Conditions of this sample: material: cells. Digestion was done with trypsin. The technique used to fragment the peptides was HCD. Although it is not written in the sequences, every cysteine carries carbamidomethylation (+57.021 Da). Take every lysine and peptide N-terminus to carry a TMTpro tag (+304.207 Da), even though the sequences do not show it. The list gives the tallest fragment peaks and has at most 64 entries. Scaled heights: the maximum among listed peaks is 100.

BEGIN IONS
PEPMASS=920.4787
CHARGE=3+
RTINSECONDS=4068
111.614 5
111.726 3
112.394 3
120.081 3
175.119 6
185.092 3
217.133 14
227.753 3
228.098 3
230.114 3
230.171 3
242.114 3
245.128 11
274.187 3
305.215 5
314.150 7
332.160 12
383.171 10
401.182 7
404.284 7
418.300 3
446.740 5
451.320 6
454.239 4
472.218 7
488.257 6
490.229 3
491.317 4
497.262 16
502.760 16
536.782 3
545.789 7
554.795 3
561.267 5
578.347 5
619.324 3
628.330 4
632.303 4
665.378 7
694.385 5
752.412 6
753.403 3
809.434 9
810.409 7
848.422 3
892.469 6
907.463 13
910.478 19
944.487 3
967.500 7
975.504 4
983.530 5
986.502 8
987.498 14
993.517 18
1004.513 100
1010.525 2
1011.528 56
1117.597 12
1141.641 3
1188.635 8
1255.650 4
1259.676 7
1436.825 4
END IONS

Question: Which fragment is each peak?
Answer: Imm-F 120.081 | y1+ 175.119 | internal PF-CO 217.133 | internal SAA 230.114 | internal PGS 242.114 | internal PF 245.128 | whole tag 305.215 | internal PFS-H2O 314.150 | internal PFS 332.160 | b1+ 404.284 | y9++ 454.239 | internal PFSSA 490.229 | b2+ 491.317 | y10++ 502.760 | internal PFSSAA 561.267 | b3+ 578.347 | b4+ 665.378 | b5+ 752.412 | b6+ 809.434 | y8+ 810.409 | b7-H2O+ 892.469 | y9+ 907.463 | b7+ 910.478 | a8+ 983.530 | y10-H2O+ 986.502 | y10-NH3+ 987.498 | b8-H2O+ 993.517 | y10+ 1004.513 | b8+ 1011.528 | y11+ 1117.597 | y12+ 1188.635 | b10+ 1255.650 | y13+ 1259.676

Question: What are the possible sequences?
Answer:
1. VSSSSGTTPFSSAAALPPGSYASLGR (prob. 0.99)

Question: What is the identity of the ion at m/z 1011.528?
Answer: Peak at m/z 1011.528, assigned b8+: the first 8 residues (VSSSSGTT), charge 1+.